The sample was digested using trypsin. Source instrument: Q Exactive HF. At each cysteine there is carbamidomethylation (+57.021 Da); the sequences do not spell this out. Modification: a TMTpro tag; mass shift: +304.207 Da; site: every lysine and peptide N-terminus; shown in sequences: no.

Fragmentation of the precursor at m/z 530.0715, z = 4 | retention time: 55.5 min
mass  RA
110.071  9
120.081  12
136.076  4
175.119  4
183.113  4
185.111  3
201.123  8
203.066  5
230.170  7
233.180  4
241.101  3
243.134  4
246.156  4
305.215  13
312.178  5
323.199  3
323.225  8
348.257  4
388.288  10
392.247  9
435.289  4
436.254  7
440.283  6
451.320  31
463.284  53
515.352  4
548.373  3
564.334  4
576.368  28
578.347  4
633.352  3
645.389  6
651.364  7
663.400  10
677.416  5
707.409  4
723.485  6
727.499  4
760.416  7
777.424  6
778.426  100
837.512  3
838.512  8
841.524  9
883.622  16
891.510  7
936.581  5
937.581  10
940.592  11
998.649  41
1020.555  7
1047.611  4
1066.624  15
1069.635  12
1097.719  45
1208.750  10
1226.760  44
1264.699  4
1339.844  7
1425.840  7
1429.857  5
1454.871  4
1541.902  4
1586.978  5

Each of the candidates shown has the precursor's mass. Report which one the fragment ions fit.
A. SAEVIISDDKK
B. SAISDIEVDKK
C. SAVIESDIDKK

SAISDIEVDKK, labeled B.

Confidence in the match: 0.99
Fragment assignments: 183.113 (internal-IS-18), 201.123 (internal-IS), 203.066 (internal-SD), 243.134 (internal-IE), 305.215 (intact tag), 392.247 (b(1)), 435.289 (a(2)), 451.320 (y(1)), 463.284 (b(2)), 548.373 (a(3)), 576.368 (b(3)), 645.389 (b(4)-18), 663.400 (b(4)), 760.416 (b(5)-18), 778.426 (b(5)), 883.622 (y(2)), 891.510 (b(6)), 998.649 (y(3)), 1020.555 (b(7)), 1097.719 (y(4)), 1208.750 (y(5)-18), 1226.760 (y(5)), 1339.844 (y(6)), 1454.871 (y(7)), 1541.902 (y(8))